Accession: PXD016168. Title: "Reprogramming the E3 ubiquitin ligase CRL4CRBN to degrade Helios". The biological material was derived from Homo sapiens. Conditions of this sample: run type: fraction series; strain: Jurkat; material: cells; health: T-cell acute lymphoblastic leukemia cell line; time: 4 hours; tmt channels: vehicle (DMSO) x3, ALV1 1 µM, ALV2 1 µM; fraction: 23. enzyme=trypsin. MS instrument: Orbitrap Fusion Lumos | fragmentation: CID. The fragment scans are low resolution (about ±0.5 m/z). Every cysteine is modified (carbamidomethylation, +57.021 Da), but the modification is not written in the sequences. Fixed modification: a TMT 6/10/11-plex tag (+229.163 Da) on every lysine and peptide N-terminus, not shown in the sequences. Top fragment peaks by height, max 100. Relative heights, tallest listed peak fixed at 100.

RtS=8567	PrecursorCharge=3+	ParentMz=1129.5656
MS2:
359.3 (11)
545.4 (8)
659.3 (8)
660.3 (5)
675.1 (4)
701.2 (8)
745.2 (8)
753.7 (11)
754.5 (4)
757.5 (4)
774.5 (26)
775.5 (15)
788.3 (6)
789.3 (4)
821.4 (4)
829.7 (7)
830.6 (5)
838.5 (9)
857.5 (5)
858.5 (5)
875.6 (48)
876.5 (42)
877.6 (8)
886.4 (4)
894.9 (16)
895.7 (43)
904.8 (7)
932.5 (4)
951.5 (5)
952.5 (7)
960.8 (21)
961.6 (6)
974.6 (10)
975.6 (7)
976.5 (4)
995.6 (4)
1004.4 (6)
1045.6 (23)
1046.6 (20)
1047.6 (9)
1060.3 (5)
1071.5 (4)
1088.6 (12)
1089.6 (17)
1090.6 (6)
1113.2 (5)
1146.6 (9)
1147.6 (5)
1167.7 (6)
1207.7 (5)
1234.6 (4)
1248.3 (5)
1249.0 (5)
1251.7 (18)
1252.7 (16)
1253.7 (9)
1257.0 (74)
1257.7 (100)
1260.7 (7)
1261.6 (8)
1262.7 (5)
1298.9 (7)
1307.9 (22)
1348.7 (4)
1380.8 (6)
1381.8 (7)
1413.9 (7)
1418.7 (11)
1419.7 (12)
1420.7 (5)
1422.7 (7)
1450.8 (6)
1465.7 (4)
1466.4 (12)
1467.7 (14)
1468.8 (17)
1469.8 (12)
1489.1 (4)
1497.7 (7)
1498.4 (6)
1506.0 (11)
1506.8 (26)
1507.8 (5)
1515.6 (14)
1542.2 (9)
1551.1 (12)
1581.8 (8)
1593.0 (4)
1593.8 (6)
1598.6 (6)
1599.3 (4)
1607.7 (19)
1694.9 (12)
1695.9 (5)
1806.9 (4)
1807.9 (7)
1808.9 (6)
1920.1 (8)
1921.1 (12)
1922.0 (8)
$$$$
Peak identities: 359.3 [y3 +ALR], 545.4 [y5 +SV], 774.5 [y7 +NN(+0.98)], 974.6 [y9 +VT], 1088.6 [y10 +N], 1251.7 [y11 +Y], 1380.8 [y12 +E], 1467.7 [y13 +S], 1515.6 [y29^2], 659.3 [b4], 788.3 [b5 +E], 1045.6 [b8 +SGI], 1146.6 [b9 +T], 1260.7 [b10 +N], 1418.7 [b12 +SA], 1593.0 [b14 +SS], 1806.9 [b16 +TL], 1920.1 [b17 +L], 960.8 [b17^2], 757.5 [y7-NH3], 1450.8 [y13-NH3], 838.5 [b15-H2O^2 or y15-H2O^2], 875.6 [y8 or b6], 1257.0 [y24^2 or b22^2], 1506.0 [b27-H2O^2 or b13], 775.5 [y7 isotope], 975.6 [y9 isotope], 1147.6 [b9 isotope], 1252.7 [y11 isotope], 1419.7 [b12 isotope], 1921.1 [b17 isotope]
ID: QTAEESGITNSASSTLLSEYNVTNN(+0.98)SVALR (90%); or QTAEESGITNSASSTLLSEYNVTN(+0.98)NSVALR (5%)
Positional isomers that this scan does not fully resolve.
Modified residues: deamidation on N25 | Elemental formula: C138[13C]4H233N38[15N]O56 | Theoretical neutral mass: 3385.6688 Da | Precursor error: +1.8 ppm | Bond coverage: 17 of 29 | Protein: Cell division cycle 5-like protein (CDC5L, Q99459) | Location: 322-351 | Taxon: Homo sapiens | Stretches of unproven order: T2-E4, S6-I8, S11-A12, T15-L16, V22-T23, N24-N25, S26-V27, A28-R30